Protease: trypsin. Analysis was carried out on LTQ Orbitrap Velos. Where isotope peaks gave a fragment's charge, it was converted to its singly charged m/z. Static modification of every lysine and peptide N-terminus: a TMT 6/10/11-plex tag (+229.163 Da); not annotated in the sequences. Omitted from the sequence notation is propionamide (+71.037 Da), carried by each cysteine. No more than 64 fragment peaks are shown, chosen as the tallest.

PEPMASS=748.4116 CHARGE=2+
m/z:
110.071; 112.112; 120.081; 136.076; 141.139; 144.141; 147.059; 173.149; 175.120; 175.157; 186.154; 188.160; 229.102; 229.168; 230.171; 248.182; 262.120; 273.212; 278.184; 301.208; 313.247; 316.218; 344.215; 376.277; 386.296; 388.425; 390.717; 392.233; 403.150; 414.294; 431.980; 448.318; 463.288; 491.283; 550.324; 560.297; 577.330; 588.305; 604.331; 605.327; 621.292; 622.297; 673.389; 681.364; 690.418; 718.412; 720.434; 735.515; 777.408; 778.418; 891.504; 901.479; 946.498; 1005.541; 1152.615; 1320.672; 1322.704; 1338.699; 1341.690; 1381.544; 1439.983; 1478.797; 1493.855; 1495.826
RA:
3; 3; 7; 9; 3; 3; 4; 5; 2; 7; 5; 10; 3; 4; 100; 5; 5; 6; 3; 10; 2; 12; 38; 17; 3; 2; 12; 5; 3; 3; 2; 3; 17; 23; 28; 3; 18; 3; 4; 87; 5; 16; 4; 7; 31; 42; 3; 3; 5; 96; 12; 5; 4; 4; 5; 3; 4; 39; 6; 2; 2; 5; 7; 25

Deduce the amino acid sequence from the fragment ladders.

The precursor at m/z 748.4116 with charge 2+ has a neutral mass of 1494.809 Da.

Reading from the C-terminal end, the y series starts at water plus a proton (19.018):
y1 376.277: +357.259 = K(+229.16)
y2 550.324: +174.047 = C(+71.04)
y3 681.364: +131.040 = M
y4 778.418: +97.054 = P
y5 891.504: +113.086 = L/I
y6 1005.541: +114.037 = N
y7 1152.615: +147.074 = F
Going from the last y ion to the whole peptide (MH+): 343.20 = N with the terminal +229.16

b series from the N-terminal end, starting value H+ (1.007):
b1 344.215: +343.208 = N with the terminal +229.16
b2 491.283: +147.068 = F
b3 605.327: +114.044 = N
b4 718.412: +113.085 = L/I
b6 946.498: +228.086 = a gap that may be M + P, or N + N (this step gives no order)
From the last b ion up to MH+ less water: 531.31 = a gap that may be C(+71.04) + K(+229.16) (this step gives no order)

The matched peptide reads NFNLPMCK and has a calculated mass of 1494.809 Da. The masses do not tell L from I, so that choice is not read from the ladders.

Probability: 99%
Fragment annotation: 376.277 [y1], 550.324 [y2], 681.364 [y3], 778.418 [y4], 891.504 [y5], 1005.541 [y6], 1152.615 [y7], 344.215 [b1], 491.283 [b2], 605.327 [b3], 718.412 [b4], 946.498 [b6], 588.305 [b3-17], 316.218 [a1], 463.288 [a2], 577.330 [a3], 690.418 [a4], 1495.826 [precursor], 229.102 [PM internal], 262.120 [FN internal], 403.150 [PMC internal], 120.081 [immonium F], 230.171 [cleaved tag]